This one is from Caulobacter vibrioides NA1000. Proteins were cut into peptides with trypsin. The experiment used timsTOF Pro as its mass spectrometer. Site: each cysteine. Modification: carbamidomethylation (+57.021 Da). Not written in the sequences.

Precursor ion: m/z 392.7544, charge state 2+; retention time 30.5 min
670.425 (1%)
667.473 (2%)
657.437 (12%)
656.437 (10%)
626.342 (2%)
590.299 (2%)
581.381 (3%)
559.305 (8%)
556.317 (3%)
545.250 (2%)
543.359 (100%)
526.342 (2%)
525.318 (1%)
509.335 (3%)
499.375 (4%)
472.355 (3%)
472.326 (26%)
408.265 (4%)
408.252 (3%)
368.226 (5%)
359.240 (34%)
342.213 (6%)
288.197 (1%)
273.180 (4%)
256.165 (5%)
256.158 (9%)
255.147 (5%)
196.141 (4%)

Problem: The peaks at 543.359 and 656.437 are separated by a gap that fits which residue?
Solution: Between the peaks lies a gap of 113.078, matching leucine or isoleucine (L/I), for which the residue mass is 113.084.

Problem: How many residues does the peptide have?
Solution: Its length is 7 residues.

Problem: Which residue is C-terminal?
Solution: Arginine (R).

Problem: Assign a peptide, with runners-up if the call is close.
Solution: QIALAIR - highly likely

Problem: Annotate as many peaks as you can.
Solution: y(3) at 359.240; y(4) at 472.326; y(5) at 543.359; y(6) at 656.437; y(3)-NH3 at 342.213; y(5)-NH3 at 526.342; b(4)-H2O at 408.265; int(ALA) at 256.165

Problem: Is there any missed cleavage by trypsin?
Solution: None present.

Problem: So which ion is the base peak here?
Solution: m/z 543.359 is labelled y(5), which refers to the last 5 residues (ALAIR), charge 1+.

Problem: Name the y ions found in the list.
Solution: y3, y4, y5 and y6.

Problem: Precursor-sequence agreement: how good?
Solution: Theoretical m/z 392.7556; mass error -3.1 ppm.